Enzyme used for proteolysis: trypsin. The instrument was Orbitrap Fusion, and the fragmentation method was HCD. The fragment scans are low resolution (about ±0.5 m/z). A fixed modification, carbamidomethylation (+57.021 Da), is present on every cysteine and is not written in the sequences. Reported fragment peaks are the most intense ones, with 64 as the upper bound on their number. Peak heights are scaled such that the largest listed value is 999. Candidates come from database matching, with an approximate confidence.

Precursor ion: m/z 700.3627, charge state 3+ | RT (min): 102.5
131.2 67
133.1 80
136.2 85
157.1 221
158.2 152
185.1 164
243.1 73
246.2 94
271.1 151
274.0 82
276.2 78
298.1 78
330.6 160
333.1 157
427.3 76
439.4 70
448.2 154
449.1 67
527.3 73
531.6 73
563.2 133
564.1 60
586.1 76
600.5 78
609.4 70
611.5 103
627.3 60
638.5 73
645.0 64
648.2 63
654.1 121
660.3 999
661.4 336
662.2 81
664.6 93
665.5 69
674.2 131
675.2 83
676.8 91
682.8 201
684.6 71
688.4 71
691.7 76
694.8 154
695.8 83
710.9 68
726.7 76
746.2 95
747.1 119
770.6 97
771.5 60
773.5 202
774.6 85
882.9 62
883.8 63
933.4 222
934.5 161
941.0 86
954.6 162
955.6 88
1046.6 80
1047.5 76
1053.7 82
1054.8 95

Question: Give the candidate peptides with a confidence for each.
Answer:
1) AILEEVDLAVLCLPDDASR: 0.99

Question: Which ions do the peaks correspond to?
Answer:
660.3	y6
661.4	y6 isotope
933.4	y8
157.1	a2 or y1-H2O
773.5	y7
185.1	b2
954.6	b9
934.5	y8 isotope
330.6	y6 2+
333.1	y3
448.2	y4
563.2	y5
770.6	b7
955.6	b9 isotope
774.6	y7 isotope
1053.7	b10
1046.6	y9
298.1	b3
427.3	b4
527.3	b10 2+
771.5	b7 isotope
564.1	y5 isotope

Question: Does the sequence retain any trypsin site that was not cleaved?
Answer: It has none.

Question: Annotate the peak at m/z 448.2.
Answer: The signal at m/z 448.2 is annotated y4: the last 4 residues (DASR), charge 1+.

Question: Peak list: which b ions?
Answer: b2, b3, b4, b7, b9 and b10.